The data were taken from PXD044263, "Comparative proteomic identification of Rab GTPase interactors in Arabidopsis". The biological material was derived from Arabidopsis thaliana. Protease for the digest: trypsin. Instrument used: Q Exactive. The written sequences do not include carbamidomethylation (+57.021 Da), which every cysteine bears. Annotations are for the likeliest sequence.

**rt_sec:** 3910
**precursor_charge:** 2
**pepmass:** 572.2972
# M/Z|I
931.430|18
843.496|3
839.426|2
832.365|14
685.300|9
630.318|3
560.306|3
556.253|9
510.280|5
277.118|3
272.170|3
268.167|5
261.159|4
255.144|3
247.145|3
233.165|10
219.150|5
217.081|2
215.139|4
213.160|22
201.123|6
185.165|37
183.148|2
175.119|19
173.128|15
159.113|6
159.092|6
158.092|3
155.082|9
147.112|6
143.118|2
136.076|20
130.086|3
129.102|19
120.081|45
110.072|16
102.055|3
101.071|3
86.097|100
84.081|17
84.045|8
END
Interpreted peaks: 175.12 -> y_1, 556.25 -> y_4, 685.30 -> y_5, 832.37 -> y_6, 931.43 -> y_7, 213.16 -> b_2, 158.09 -> y_1-17, 185.17 -> a_2, 219.15 -> internal-VF-28, 247.15 -> internal-VF, 277.12 -> internal-FE, 84.05 -> imm. E-18, 86.10 -> imm. L/I, 102.06 -> imm. E, 120.08 -> imm. F, 136.08 -> imm. Y
Match: LVVFEYMSR
Posterior probability: 99%
Modifications: none | Molecular formula: C53H82N12O14S | Precursor error: +0.4 ppm | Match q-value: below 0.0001 | From protein: Probable inactive receptor kinase At5g16590 (At5g16590, Q9FMD7) | Location: 412-420 | Species: Arabidopsis thaliana